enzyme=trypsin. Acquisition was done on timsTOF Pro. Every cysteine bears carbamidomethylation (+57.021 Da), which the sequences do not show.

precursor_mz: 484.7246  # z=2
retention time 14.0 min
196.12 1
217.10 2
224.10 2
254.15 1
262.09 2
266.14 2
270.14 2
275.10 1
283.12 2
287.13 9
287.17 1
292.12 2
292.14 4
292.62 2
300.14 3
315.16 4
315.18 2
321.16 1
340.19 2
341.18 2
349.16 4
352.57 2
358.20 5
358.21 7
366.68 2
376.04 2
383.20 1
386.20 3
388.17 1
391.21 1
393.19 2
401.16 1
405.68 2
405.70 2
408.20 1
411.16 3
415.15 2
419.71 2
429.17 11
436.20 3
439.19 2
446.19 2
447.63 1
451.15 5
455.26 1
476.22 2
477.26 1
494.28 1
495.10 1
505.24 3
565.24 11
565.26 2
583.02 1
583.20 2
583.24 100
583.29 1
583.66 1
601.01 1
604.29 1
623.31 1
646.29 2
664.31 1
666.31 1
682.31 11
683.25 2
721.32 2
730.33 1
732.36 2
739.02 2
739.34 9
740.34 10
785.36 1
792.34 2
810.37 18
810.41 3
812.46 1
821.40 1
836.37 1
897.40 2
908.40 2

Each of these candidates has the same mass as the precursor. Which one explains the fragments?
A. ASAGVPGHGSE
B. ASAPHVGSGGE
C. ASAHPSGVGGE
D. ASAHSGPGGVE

Answer: A

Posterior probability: 0.99
Fragment annotation: 283.12 -> y6-H2O++, 287.13 -> b4, 292.12 -> y6++, 292.14 -> internal PGH, 315.16 -> internal SAGV, 349.16 -> internal PGHG, 358.21 -> a5, 386.20 -> b5, 391.21 -> internal VPGH, 405.68 -> y9++, 411.16 -> y4-H2O, 429.17 -> y4, 565.24 -> y6-H2O, 583.24 -> y6, 664.31 -> y7-H2O, 682.31 -> y7, 721.32 -> y8-H2O, 739.34 -> y8, 810.37 -> y9, 821.40 -> b10, 897.40 -> y10